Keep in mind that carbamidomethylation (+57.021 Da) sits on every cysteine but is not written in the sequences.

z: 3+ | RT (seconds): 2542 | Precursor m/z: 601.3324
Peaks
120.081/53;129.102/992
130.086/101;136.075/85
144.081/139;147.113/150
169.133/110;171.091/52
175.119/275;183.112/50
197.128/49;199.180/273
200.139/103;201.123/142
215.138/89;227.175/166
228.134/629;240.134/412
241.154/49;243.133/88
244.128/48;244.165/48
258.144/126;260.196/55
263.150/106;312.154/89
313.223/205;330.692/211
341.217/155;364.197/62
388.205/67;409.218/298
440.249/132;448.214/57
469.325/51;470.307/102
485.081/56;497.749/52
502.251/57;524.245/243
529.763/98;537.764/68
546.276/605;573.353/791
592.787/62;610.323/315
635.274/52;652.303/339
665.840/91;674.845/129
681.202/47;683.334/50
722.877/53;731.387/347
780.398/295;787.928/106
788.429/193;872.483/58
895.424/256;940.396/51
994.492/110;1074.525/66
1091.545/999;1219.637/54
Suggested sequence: GGLILEKPVDKQDAYR, probability 99%
Formula: C80H132N22O25
Calculated monoisotopic mass: 1800.9734 Da
Precursor mass error: +1.1 ppm
Bonds covered: 12 of 15
From protein: Probable bifunctional dTTP/UTP pyrophosphatase/methyltransferase protein (ASMTL, O95671)
Species: Homo sapiens
Order not shown by the fragments: G1-L3, A14-Y15
Peaks accounted for:
136.075 Imm-Y
169.133 PV-28 internal
175.119 y1
197.128 PV internal
199.180 LI-28 internal
200.139 a3
215.138 LE-28 internal
227.175 LI internal
228.134 b3
240.134 EK-18 internal
243.133 LE internal
244.128 DK internal
258.144 EK internal
312.154 PVD internal
313.223 a4
341.217 b4
409.218 y3
440.249 KPVD internal
448.214 y7^2
497.749 y8^2
524.245 y4
537.764 y9-17^2
546.276 y9^2
610.323 y10^2
635.274 y5-17
652.303 y5
665.840 y11-18^2
674.845 y11^2
683.334 PVDKQD internal
722.877 y12-17^2
731.387 y12^2
780.398 y6
787.928 y13^2
788.429 y13^2 M+1
895.424 y7
994.492 y8
1074.525 y9-17
1091.545 y9
1219.637 y10

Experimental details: This one is from Homo sapiens. The sample: clinical group: histologically normal; time: fetal; material: liver; extract: basic reversed-phase peptide fractionation; method: basic reversed-phase fractionation, LTQ Orbitrap Elite; fraction: 20. Fragmentation mode: HCD.